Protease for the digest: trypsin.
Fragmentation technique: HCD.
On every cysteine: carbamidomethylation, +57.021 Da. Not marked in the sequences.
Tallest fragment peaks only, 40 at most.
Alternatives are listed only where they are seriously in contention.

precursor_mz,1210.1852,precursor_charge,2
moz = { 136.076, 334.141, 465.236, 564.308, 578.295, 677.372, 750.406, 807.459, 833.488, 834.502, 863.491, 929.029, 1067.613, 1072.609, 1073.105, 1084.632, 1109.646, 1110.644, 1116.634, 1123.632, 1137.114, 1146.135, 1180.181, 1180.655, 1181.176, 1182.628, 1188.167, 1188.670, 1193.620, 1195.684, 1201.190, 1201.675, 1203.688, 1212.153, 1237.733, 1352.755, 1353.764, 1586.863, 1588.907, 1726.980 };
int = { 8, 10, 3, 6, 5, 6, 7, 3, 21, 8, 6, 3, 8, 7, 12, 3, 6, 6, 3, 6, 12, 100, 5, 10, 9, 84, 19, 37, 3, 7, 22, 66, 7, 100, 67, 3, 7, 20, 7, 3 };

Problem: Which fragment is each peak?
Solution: imm Y = 136.076, b3-H2O = 334.141, b4 = 465.236, b5 = 564.308, y4-NH3 = 578.295, y5-NH3 = 677.372, b13(2+) = 750.406, b7 = 833.488, b15(2+) = 863.491, b9 = 1067.613, b18(2+) = 1072.609, b18(2+) M+1 = 1073.105, b10 = 1182.628, parent-H2O(2+) = 1201.190, parent-NH3(2+) = 1201.675, y10 = 1237.733, y13 = 1586.863

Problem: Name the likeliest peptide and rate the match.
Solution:
#1 TSYLVLRPHDVAFLLVYREK	confident

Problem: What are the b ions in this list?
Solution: b4, b5, b7, b9, b10, b13, b15 and b18.